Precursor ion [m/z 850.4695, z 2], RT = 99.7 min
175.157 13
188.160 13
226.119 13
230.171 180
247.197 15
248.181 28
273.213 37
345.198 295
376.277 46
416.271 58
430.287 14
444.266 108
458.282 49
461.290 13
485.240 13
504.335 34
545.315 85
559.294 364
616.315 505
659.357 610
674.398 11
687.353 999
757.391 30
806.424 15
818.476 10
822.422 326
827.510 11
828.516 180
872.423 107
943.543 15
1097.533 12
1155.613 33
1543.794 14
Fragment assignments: [(345.198, "b1"), (230.171, "whole tag"), (828.516, "y5"), (872.423, "b6"), (545.315, "b3"), (458.282, "b2"), (376.277, "y1"), (504.335, "y2"), (1155.613, "y8"), (757.391, "b5"), (943.543, "y6"), (430.287, "a2"), (1097.533, "b8")]
Ranking:
1. [TMT6plex]-DLSPDDPQVQK[TMT6plex] (prob. 99%)
Modifications: a TMT 6/10/11-plex tag on the N-terminus and a TMT 6/10/11-plex tag on K11 | Monoisotopic mass: 1698.9194 Da | Cleavages seen: 8 of 10 | Neutral mass: 1698.924 Da

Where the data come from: The peptides come from proteins digested with trypsin. These spectra were measured on Q Exactive HF.